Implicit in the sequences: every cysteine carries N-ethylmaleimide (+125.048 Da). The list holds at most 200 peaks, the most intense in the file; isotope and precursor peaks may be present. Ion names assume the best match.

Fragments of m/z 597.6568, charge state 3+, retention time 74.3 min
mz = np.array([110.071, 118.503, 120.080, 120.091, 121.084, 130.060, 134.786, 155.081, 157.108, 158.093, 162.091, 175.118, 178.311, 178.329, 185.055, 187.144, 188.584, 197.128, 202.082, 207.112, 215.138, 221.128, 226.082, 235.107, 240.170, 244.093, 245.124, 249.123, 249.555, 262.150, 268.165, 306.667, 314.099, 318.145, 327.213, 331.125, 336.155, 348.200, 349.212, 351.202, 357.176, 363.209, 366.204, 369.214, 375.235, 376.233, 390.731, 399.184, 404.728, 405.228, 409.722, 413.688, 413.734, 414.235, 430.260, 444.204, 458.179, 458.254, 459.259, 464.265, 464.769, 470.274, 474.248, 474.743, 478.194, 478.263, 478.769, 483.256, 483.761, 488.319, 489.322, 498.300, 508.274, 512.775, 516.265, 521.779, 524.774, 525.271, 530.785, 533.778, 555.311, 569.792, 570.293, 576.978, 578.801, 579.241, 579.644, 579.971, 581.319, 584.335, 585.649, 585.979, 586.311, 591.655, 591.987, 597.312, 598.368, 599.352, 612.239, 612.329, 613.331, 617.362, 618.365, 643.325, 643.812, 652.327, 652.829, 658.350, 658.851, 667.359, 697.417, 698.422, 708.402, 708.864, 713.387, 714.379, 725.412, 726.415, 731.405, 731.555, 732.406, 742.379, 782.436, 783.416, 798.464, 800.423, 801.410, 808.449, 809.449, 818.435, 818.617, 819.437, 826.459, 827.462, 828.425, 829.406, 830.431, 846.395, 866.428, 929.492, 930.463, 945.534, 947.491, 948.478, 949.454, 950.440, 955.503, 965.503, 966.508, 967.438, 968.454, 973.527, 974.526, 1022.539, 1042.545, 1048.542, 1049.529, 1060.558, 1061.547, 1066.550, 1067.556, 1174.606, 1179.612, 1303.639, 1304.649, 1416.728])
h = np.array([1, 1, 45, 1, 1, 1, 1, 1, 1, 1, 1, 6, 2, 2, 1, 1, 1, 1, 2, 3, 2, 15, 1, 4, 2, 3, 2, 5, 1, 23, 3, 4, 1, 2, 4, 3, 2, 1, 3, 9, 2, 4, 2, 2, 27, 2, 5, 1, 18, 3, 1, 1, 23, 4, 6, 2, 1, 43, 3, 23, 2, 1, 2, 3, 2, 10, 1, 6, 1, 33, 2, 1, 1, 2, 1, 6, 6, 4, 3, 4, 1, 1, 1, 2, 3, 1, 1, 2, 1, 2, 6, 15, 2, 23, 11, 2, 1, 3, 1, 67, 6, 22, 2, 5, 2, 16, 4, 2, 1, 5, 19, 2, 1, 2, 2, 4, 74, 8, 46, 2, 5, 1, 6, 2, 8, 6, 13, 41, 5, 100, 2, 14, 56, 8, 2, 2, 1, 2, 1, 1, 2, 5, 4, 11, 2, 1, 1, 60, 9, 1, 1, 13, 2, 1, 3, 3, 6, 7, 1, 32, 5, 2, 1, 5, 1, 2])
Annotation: 120.08 [immonium F] | 121.08 [immonium F 13C] | 155.08 [int. PG] | 157.11 [y1-H2O] | 158.09 [y1-NH3] | 175.12 [y1] | 187.14 [int. LT-CO] | 197.13 [int. LT-H2O] | 202.08 [int. SN] | 207.11 [int. FS-CO] | 215.14 [int. LT] | 221.13 [int. TF-CO] | 226.08 [int. NE-H2O] | 235.11 [int. FS] | 244.09 [int. NE] | 245.12 [y2-NH3] | 249.12 [int. TF] | 262.15 [y2] | 268.17 [int. PGL] | 306.67 [b6++] | 318.15 [int. TFS-H2O] | 327.21 [b3] | 331.13 [int. SNE] | 336.16 [int. TFS] | 357.18 [int. NEL] | 363.21 [b7++] | 366.20 [y6++] | 369.21 [int. PGLT] | 375.24 [y3] | 404.73 [b8-H2O++] | 405.23 [b8-H2O++ 13C] | 409.72 [y7++] | 413.73 [b8++] | 414.24 [b8++ 13C] | 430.26 [a4] | 458.25 [b4] | 459.26 [b4 13C] | 474.25 [y8-H2O++] | 474.74 [y8-NH3++] | 478.19 [int. FSNE] | 478.26 [b9-H2O++] | 478.77 [b9-H2O++ 13C] | 483.26 [y8++] | 483.76 [y8++ 13C] | 488.32 [y4] | 489.32 [y4 13C] | 521.78 [b10-H2O++] | 524.77 [y9-H2O++] | 525.27 [y9-H2O++ 13C] | 530.79 [b10++] | 533.78 [y9++] | 555.31 [b5] | 578.80 [b11-H2O++] | 581.32 [y10-H2O++] | 584.34 [a6] | 591.66 [prec-H2O+++] | 591.99 [prec-H2O+++ 13C] | 599.35 [y5-H2O] | 612.33 [b6] | 613.33 [b6 13C] | 617.36 [y5] | 618.37 [y5 13C] | 643.33 [b12-H2O++] | 643.81 [b12-NH3++] | 652.33 [b12++] | 652.83 [b12++ 13C] | 658.35 [y12-H2O++] | 658.85 [y12-H2O++ 13C] | 667.36 [y12++] | 697.42 [a7] | 698.42 [a7 13C] | 708.86 [b13++] | 713.39 [y6-H2O] | 714.38 [y6-NH3] | 725.41 [b7] | 726.42 [b7 13C] | 731.41 [y6] | 732.41 [y6 13C] | 798.46 [a8] | 800.42 [y7-H2O] | 801.41 [y7-NH3] | 808.45 [b8-H2O] | 809.45 [b8-H2O 13C] | 818.44 [y7] | 819.44 [y7 13C] | 826.46 [b8] | 827.46 [b8 13C] | 945.53 [a9] | 947.49 [y8-H2O] | 948.48 [y8-NH3] | 965.50 [y8] | 966.51 [y8 13C] | 973.53 [b9] | 974.53 [b9 13C] | 1042.55 [b10-H2O] | 1048.54 [y9-H2O] | 1049.53 [y9-NH3] | 1060.56 [b10] | 1066.55 [y9] | 1067.56 [y9 13C] | 1174.61 [b11] | 1303.64 [b12] | 1304.65 [b12 13C] | 1416.73 [b13]
Candidate: RGLMPGLTFSNELISR
P(correct): 99%
Theoretical neutral mass: 1789.9509 Da
Intensity explained: 89%
Backbone bonds with an ion: 13 of 15
Neutral mass: 1789.949 Da

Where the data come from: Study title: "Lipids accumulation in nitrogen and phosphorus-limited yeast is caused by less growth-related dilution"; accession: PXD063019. The study covers Yarrowia lipolytica and Rhodotorula toruloides. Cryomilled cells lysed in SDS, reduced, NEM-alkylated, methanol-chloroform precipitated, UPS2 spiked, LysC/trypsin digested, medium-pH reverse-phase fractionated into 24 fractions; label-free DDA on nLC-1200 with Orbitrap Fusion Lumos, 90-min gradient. Sample details: strain: IFO0880; material: cells; method: label-free data-dependent acquisition, Orbitrap Fusion Lumos. Proteins were digested with trypsin. Fragmentation: HCD.